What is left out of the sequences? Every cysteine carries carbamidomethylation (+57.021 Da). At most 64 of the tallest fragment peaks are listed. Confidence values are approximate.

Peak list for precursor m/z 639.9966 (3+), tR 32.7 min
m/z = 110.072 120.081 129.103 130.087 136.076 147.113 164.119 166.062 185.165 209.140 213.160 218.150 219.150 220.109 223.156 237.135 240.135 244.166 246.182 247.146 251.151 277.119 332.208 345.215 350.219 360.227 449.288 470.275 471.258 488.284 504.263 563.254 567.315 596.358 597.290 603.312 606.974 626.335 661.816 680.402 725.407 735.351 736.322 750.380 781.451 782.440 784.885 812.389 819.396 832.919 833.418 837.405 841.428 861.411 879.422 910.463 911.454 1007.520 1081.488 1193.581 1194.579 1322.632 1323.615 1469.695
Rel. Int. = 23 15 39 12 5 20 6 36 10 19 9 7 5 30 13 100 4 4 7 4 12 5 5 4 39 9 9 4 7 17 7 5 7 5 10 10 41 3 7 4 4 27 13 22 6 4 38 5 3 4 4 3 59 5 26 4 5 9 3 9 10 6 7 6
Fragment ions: 147.113: y1, 246.182: y2, 360.227: y3, 488.284: y4, 603.312: y5, 750.380: y6, 879.422: y7, 1007.520: y8, 504.263: y8(2+), 1193.581: y10, 597.290: y10(2+), 1322.632: y11, 661.816: y11(2+), 1469.695: y12, 735.351: y12(2+), 784.885: y13(2+), 841.428: y14(2+), 606.974: y15(3+), 237.135: b2, 350.219: b3, 449.288: b4, 596.358: b5, 725.407: b6, 129.103: y1-H2O, 130.087: y1-NH3, 470.275: y4-H2O, 471.258: y4-NH3, 861.411: y7-H2O, 832.919: y14-NH3(2+), 332.208: b3-H2O, 209.140: a2, 185.165: internal IV-CO, 213.160: internal IV, 219.150: internal VF-CO, 223.156: internal HI-CO, 247.146: internal VF, 251.151: internal HI, 277.119: internal FE, 110.072: imm. H, 120.081: imm. F, 833.418: y14-NH3(2+) iso1, 1194.579: y10 iso1
Proposed sequence: VHIVFEGEKEFDQNVK
P(correct): 99%
Mods: none
Elemental formula: C87H132N22O27
Error: +2.5 ppm
Share of listed intensity explained: 80%
Cleavages seen: 14 of 15
Source protein: Cysteine and histidine-rich domain-containing protein 1 (CHORDC1, Q9UHD1)
Protein positions: 266-281

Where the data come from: The sample originates from Homo sapiens. These are HCD spectra.